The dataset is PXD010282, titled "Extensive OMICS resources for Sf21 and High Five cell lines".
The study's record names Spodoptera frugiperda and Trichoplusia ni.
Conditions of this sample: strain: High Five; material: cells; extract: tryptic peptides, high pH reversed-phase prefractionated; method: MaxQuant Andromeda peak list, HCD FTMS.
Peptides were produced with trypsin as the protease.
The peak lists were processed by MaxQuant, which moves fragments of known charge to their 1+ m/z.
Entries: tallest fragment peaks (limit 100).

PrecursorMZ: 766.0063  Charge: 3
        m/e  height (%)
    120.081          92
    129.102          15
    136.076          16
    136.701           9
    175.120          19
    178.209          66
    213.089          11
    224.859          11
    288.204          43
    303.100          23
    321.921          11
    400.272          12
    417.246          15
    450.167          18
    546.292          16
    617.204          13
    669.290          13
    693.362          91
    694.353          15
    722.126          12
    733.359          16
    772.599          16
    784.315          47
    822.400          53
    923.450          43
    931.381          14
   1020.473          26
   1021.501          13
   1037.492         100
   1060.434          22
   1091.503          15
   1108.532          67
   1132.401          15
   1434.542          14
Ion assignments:
120.081 imm(F)
136.076 imm(Y)
175.120 y1
288.204 y2
417.246 y3
546.292 y4
669.290 b5
693.362 y5
784.315 b6
822.400 y6
923.450 y7
931.381 b7
1020.473 y8-NH3
1037.492 y8
1060.434 b8
1091.503 y9-NH3
1108.532 y9
Call: FDKDYDFEQANTEFEELR - 99%
Chemical formula: C102H142N24O37; Calculated mass: 2294.9968 Da; Share of listed intensity explained: 71%; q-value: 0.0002; Residues the ladder does not order: F1-Y5